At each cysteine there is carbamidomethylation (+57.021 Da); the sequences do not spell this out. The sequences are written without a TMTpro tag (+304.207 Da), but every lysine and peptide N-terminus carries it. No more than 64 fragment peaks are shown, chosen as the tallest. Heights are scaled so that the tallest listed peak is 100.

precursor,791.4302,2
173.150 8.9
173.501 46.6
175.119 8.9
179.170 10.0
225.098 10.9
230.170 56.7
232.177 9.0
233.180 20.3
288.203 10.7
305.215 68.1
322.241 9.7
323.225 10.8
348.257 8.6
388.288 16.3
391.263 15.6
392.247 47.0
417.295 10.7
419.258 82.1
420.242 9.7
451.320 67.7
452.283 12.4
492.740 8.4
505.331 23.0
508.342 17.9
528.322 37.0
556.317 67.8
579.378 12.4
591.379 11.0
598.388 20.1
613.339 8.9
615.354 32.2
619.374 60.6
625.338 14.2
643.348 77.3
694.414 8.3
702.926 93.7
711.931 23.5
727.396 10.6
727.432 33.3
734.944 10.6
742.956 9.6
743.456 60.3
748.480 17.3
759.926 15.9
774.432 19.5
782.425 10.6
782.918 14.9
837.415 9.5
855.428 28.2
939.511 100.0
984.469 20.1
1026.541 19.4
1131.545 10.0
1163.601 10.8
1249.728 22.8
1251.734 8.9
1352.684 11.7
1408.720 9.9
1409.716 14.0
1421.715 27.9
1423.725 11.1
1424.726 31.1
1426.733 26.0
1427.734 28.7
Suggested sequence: NHSPDEFK
Posterior probability: 0.99
Not ruled out: none
Mods: only the fixed ones; Molecular formula: C58[13C]14H110N14[15N]4O21; Theoretical neutral mass: 1580.8444 Da; Source protein: Enoyl-[acyl-carrier-protein] reductase, mitochondrial (Mecr, Q9Z311); Residues: 318-325; Species: Rattus norvegicus; Neutral mass: 1580.846 Da
Identified fragments: 451.320: y1, 598.388: y2, 727.432: y3, 939.511: y5, 1026.541: y6, 1163.601: y7, 419.258: b1, 556.317: b2, 643.348: b3, 855.428: b5, 984.469: b6, 492.740: b6^2, 1131.545: b7, 625.338: b3-H2O, 837.415: b5-H2O, 391.263: a1, 528.322: a2, 615.354: a3, 782.425: prec-H2O^2, 782.918: prec-NH3^2, 225.098: internal HS, 305.215: cleaved tag

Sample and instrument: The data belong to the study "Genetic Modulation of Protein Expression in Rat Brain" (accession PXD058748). The sample analysed here came from Rattus norvegicus. Experimental condition: material: whole brain. Digestion enzyme: trypsin. Precursors were fragmented using HCD; instrument: Orbitrap Fusion.